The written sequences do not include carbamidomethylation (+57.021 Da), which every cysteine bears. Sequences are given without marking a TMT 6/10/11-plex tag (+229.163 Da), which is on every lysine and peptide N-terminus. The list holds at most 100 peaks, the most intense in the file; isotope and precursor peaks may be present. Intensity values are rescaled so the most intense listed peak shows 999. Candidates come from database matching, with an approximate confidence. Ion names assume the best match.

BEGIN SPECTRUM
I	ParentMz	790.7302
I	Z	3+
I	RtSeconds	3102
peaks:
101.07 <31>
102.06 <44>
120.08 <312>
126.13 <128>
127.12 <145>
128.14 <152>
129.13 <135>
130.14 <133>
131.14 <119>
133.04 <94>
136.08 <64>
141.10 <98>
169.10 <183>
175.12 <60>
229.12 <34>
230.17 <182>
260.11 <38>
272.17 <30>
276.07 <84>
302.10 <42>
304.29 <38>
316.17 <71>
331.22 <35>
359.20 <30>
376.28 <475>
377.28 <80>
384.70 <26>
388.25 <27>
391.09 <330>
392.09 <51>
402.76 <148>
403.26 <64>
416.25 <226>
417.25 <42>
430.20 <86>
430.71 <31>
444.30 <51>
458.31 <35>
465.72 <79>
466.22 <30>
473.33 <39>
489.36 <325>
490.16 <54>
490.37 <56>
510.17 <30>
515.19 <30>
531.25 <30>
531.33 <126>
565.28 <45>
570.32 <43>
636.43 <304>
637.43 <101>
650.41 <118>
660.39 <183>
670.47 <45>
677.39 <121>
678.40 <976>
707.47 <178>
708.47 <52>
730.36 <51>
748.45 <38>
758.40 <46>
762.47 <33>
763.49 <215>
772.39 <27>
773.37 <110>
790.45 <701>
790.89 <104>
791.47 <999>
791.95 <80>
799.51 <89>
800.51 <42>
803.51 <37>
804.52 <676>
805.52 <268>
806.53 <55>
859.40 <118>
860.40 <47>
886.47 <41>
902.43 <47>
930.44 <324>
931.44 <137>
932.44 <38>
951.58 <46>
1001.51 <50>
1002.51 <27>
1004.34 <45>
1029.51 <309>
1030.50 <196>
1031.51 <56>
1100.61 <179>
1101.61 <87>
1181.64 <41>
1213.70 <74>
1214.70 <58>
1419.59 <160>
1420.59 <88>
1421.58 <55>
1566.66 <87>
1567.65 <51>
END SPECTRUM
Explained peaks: 376.28 -> y1+, 489.36 -> y2+, 636.43 -> y3+, 707.47 -> y4+, 804.52 -> y5+, 402.76 -> y5++, 951.58 -> y6+, 1181.64 -> y8+, 416.25 -> b1+, 570.32 -> b3+, 730.36 -> b4+, 859.40 -> b5+, 930.44 -> b6+, 1029.51 -> b7+, 1419.59 -> b10+, 1566.66 -> b11+, 388.25 -> a1+, 1001.51 -> a7+, 141.10 -> int. PA-CO, 169.10 -> int. PA, 260.11 -> int. VC, 276.07 -> int. CD, 316.17 -> int. FPA, 391.09 -> int. CDD, 490.16 -> int. VCDD, 515.19 -> int. PGCEA, 102.06 -> immonium E, 120.08 -> immonium F, 133.04 -> immonium C(cam), 230.17 -> cleaved tag, 126.13 -> reporter ion, 127.12 -> reporter ion, 128.14 -> reporter ion, 129.13 -> reporter ion, 130.14 -> reporter ion, 131.14 -> reporter ion, 377.28 -> y1+ M+1, 392.09 -> int. CDD M+1, 403.26 -> y5++ M+1, 417.25 -> b1+ M+1, 490.37 -> y2+ M+1, 637.43 -> y3+ M+1, 708.47 -> y4+ M+1, 805.52 -> y5+ M+1, 806.53 -> y5+ M+2, 860.40 -> b5+ M+1, 931.44 -> b6+ M+1, 932.44 -> b6+ M+2, 1002.51 -> a7+ M+1, 1030.50 -> b7+ M+1, 1031.51 -> b7+ M+2, 1420.59 -> b10+ M+1
Rank 1: WPGCEAVCDDFPAFLK (confident, 99%)
Modifications: only the fixed ones
Precursor error: +4.1 ppm
Bond coverage: 13 of 15
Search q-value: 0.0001
Protein match: Forkhead box protein P1 (Foxp1, Q498D1)
Protein positions: 344-359
Protein's organism: Rattus norvegicus
Observed mass: 2369.169 Da

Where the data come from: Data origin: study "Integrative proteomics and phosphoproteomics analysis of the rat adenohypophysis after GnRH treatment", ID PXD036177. Species of origin: Rattus norvegicus. Conditions of this sample: material: adenohypophysis; multiplexed conditions: negative control and GnRH (gonadorelin) treated. Protease for the digest: trypsin. Instrument used: Q Exactive HF. Fragmentation used: HCD.